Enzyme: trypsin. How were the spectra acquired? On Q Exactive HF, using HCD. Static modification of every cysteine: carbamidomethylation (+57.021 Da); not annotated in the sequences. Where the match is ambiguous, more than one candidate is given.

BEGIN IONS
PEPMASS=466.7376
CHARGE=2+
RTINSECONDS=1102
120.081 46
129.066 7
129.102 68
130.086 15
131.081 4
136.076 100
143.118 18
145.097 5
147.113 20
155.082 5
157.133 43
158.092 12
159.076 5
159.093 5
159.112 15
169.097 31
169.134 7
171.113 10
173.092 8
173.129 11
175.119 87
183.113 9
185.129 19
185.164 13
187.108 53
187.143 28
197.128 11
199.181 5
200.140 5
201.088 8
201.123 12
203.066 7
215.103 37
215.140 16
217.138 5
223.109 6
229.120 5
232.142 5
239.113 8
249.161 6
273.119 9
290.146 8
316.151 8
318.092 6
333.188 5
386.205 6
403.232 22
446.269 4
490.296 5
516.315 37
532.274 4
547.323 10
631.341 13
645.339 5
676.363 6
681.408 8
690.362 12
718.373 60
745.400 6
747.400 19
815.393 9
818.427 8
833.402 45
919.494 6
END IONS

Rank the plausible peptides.
VDSDIIDR, confident, 99%

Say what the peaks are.
y1-NH3+ at 158.09, y1+ at 175.12, a2+ at 187.11, b2+ at 215.10, y2-NH3+ at 273.12, y2+ at 290.15, SDI internal at 316.15, DSD internal at 318.09, y3-NH3+ at 386.21, y3+ at 403.23, y4+ at 516.32, y5+ at 631.34, y6+ at 718.37, y7-H2O+ at 815.39, y7+ at 833.40
Probably co-isolated: ALAETIASR [z=2] - b2+ at 185.13, y3+ at 333.19, y5+ at 547.32, y6+ at 676.36, y7+ at 747.40